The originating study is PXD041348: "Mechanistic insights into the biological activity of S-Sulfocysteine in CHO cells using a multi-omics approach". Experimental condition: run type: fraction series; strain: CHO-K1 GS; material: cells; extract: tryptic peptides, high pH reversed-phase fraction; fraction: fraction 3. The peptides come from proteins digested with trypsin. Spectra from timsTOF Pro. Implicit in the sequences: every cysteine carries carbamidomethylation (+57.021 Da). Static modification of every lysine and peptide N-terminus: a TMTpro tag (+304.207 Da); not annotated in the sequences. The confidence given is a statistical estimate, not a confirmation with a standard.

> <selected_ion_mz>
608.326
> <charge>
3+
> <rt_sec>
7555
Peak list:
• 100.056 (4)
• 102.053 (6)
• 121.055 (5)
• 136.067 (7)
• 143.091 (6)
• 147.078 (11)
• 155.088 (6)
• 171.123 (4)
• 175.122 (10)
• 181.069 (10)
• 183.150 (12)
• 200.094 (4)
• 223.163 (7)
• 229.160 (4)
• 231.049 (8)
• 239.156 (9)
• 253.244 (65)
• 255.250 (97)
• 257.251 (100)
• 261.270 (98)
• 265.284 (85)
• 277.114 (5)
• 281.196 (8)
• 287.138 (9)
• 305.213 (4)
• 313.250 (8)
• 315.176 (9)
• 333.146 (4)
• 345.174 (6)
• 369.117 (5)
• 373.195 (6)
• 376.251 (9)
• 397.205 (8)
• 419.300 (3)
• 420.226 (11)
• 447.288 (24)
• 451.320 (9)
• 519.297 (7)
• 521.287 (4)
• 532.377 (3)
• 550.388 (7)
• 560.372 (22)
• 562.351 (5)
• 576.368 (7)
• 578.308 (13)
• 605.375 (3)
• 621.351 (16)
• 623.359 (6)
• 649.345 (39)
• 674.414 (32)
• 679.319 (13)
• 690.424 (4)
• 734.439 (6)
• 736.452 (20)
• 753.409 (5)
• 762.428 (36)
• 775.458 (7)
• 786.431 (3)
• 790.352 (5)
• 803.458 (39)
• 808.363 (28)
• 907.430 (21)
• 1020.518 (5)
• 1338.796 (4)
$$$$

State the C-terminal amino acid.
Arginine (R).

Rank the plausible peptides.
AALNELVECVGSTR, probability 99%

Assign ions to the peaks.
305.21 = tag ion, 345.17 = int VGST, 376.25 = b1, 447.29 = b2, 532.38 = a3, 560.37 = b3, 674.41 = b4, 679.32 = y6, 775.46 = a5, 786.43 = b5-NH3, 790.35 = y7-H2O, 803.46 = b5, 808.36 = y7, 907.43 = y8, 1020.52 = y9
Apparently also in the isolation window: TDGALLPIGEVK [z=3] - 451.32 = y1, 521.29 = b2, 550.39 = y2, 578.31 = b3, 649.35 = b4, 736.45 = y4, 762.43 = b5